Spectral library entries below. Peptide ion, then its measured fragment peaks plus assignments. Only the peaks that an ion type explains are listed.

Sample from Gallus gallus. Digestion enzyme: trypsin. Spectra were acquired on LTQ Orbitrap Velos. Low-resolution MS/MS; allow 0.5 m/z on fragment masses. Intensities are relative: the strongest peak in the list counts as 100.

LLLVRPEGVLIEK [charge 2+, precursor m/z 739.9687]
mz 276.11 intensity 28 = y2
mz 340.40 intensity 7 = b3
mz 389.21 intensity 17 = y3
mz 439.55 intensity 10 = b4
mz 502.52 intensity 12 = y4
mz 567.65 intensity 8 = a5
mz 595.48 intensity 31 = b5
mz 596.60 intensity 12 = b5 isotope
mz 627.00 intensity 18 = y11^2
mz 658.72 intensity 16 = y6
mz 683.56 intensity 15 = y12^2
mz 821.67 intensity 21 = b7
mz 822.61 intensity 12 = b7 isotope
mz 878.78 intensity 42 = b8
mz 884.64 intensity 36 = y8
mz 885.58 intensity 14 = y8 isotope
mz 977.76 intensity 91 = b9
mz 978.74 intensity 50 = b9 isotope
mz 1023.74 intensity 7 = y9-17
mz 1040.65 intensity 11 = y9
mz 1090.86 intensity 91 = b10
mz 1091.85 intensity 44 = b10 isotope
mz 1139.96 intensity 14 = y10
mz 1203.95 intensity 100 = b11
mz 1204.96 intensity 60 = b11 isotope
mz 1252.95 intensity 16 = y11
mz 1254.09 intensity 10 = y11 isotope
mz 1333.03 intensity 60 = b12
mz 1334.19 intensity 41 = b12 isotope
Confidence in the match: very high